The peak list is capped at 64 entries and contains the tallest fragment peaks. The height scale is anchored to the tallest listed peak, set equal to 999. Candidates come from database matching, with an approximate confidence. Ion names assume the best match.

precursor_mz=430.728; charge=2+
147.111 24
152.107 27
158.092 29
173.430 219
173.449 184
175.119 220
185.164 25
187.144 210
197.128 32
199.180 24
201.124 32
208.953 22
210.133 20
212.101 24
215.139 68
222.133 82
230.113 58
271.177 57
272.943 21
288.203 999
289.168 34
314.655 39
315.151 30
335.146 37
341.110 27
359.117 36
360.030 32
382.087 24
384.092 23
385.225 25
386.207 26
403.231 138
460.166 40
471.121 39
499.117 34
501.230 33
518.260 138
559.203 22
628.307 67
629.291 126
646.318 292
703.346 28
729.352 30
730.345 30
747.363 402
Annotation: 175.119 y1, 288.203 y2, 403.231 y3, 518.260 y4, 646.318 y5, 747.363 y6, 215.139 b2, 158.092 y1-NH3, 271.177 y2-NH3, 385.225 y3-H2O, 386.207 y3-NH3, 501.230 y4-NH3, 628.307 y5-H2O, 629.291 y5-NH3, 314.655 y5-H2O++, 315.151 y5-NH3++, 729.352 y6-H2O, 730.345 y6-NH3, 197.128 b2-H2O, 187.144 a2, 212.101 int(TQ-H2O), 230.113 int(TQ), 359.117 int(QDD), 460.166 int(TQDD)
Match: ITQDDIR
Match confidence: 99%
Alternatives: -
Modifications: none
Theoretical neutral mass: 859.4399 Da
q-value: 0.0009
Source protein: Alpha-subunit of electron transfer flavoprotein (etfA1, Q188I8)
Organism: Clostridioides difficile

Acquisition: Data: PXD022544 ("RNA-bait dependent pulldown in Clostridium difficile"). The sample is from Clostridioides difficile 630. Experimental condition: strain: 630; material: cell lysate; extract: RNA-bait pull-down eluate (streptavidin beads). Digestion: trypsin. The instrument in this experiment was Orbitrap Fusion; ions were fragmented by HCD.